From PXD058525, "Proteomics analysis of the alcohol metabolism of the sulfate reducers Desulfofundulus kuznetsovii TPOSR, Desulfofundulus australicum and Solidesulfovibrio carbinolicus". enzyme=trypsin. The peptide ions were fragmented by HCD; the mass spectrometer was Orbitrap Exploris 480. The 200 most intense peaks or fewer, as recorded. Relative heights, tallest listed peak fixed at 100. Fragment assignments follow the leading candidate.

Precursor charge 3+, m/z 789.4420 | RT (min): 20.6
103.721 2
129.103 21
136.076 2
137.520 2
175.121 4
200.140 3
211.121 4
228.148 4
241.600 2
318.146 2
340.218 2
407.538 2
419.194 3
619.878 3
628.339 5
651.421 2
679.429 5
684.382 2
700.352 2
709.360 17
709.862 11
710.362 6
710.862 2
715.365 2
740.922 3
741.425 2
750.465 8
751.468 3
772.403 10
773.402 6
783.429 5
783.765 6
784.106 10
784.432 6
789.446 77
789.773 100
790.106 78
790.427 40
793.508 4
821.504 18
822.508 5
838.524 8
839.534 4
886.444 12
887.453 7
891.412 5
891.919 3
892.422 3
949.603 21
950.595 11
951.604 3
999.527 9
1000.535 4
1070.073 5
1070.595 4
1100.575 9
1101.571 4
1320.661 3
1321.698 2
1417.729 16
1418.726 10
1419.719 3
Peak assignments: 175.121 -> y1 | 628.339 -> y5 | 715.365 -> y6 | 772.403 -> y7 | 886.444 -> y8 | 999.527 -> y9 | 1100.575 -> y10 | 1320.661 -> y12 | 1417.729 -> y13 | 709.360 -> y13 2+ | 1070.073 -> y21 2+ | 228.148 -> b2 | 679.429 -> b7 | 340.218 -> b7 2+ | 750.465 -> b8 | 821.504 -> b9 | 949.603 -> b10 | 684.382 -> b14 2+ | 740.922 -> b15 2+ | 700.352 -> y13-H2O 2+ | 211.121 -> b2-NH3 | 793.508 -> a9 | 783.429 -> precursor-H2O 3+ | 789.446 -> precursor 3+ | 200.140 -> internal-AK | 318.146 -> internal-PGY | 419.194 -> internal-PGYT | 136.076 -> immonium Y | 709.862 -> y13 2+ isotope | 710.362 -> y13 2+ 2nd isotope | 710.862 -> y13 2+ 3rd isotope | 741.425 -> b15 2+ isotope | 751.468 -> b8 isotope | 773.402 -> y7 isotope | 783.765 -> precursor-H2O 3+ isotope | 784.106 -> precursor-H2O 3+ 2nd isotope | 822.508 -> b9 isotope | 887.453 -> y8 isotope | 1000.535 -> y9 isotope | 1101.571 -> y10 isotope | 1418.726 -> y13 isotope | 1419.719 -> y13 2nd isotope
Peptide matches:
- ARPIGAIAAKPGYTLNGSPINER [99%]
Molecular formula: C104H172N32O31 | Theoretical neutral mass: 2365.2866 Da | Precursor mass error: +7.4 ppm | Explained intensity: 53% | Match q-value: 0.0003